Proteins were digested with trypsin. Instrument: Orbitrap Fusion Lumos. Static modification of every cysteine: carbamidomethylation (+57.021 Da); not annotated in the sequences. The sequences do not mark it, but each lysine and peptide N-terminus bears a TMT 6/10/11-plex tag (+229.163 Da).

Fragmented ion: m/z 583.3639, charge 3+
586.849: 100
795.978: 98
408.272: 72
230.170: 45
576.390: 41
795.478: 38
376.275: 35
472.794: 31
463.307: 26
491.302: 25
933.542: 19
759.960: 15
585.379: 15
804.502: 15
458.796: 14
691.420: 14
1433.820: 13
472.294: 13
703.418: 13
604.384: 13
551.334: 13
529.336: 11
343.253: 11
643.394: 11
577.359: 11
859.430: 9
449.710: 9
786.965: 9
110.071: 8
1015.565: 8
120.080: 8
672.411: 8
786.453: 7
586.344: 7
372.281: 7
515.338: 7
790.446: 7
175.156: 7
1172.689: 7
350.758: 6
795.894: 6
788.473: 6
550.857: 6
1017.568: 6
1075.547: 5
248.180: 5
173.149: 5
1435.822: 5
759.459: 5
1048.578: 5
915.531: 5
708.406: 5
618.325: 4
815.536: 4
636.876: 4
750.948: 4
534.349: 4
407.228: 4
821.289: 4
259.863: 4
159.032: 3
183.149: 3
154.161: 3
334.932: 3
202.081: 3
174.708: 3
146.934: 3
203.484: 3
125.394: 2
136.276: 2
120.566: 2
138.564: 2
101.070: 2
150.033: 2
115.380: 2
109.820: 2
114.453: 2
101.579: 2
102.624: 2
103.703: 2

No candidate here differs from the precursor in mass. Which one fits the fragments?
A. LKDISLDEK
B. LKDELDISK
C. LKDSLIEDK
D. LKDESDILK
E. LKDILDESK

Candidate B. b and y ions matched in the spectrum: 8 for A, 17 for B, 9 for C, 10 for D and 10 for E.

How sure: 99%
Peak assignments: 230.170 -> whole tag; 343.253 -> b(1); 350.758 -> b(2)²⁺; 376.275 -> y(1); 408.272 -> b(3)²⁺; 463.307 -> y(2); 472.794 -> b(4)²⁺; 529.336 -> b(5)²⁺; 576.390 -> y(3); 577.359 -> prec-H2O³⁺; 586.849 -> b(6)²⁺; 643.394 -> b(7)²⁺; 691.420 -> y(4); 703.418 -> y(8)²⁺; 804.502 -> y(5); 815.536 -> b(3); 915.531 -> y(6)-H2O; 933.542 -> y(6); 1048.578 -> y(7); 1172.689 -> b(6)